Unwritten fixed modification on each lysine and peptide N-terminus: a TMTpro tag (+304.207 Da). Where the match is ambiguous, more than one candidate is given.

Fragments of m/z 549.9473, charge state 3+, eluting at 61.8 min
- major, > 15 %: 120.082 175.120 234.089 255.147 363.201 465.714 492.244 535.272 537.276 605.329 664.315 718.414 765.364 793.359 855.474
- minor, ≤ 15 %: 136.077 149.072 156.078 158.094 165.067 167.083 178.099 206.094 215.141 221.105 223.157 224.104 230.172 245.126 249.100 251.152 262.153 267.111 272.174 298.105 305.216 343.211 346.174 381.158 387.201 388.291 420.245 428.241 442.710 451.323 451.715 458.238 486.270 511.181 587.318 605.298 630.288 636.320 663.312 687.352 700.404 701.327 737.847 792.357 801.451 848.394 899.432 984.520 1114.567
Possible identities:
1. DDEEHLLETSR [very strong]
Monoisotopic mass: 1646.8072 Da | Explained intensity: 62% | Cleavages seen: 10 of 10 | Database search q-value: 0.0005 | Neutral mass: 1646.820 Da | Stretches of unproven order: none
Annotation: 158.094 is y1-NH3; 175.120 is y1; 223.157 is internal HL-CO; 245.126 is y2-NH3; 249.100 is internal EH-H2O; 251.152 is internal HL; 262.153 is y2; 267.111 is internal EH; 305.216 is whole tag; 346.174 is y3-NH3; 363.201 is y3; 420.245 is b1; 428.241 is y7++; 465.714 is b5++; 492.244 is y4; 511.181 is internal DEEH; 535.272 is b2; 587.318 is y5-H2O; 605.329 is y5; 636.320 is a3; 664.315 is b3; 700.404 is y6-H2O; 718.414 is y6; 765.364 is a4; 793.359 is b4; 855.474 is y7; 984.520 is y8

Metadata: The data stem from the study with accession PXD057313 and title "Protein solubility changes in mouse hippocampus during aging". The sample originates from Mus musculus. Conditions of this sample: run type: fraction series; material: hippocampus; fraction: 9. Enzymatic digestion was performed using trypsin. Fragmentation: HCD; instrument: Orbitrap Exploris 480.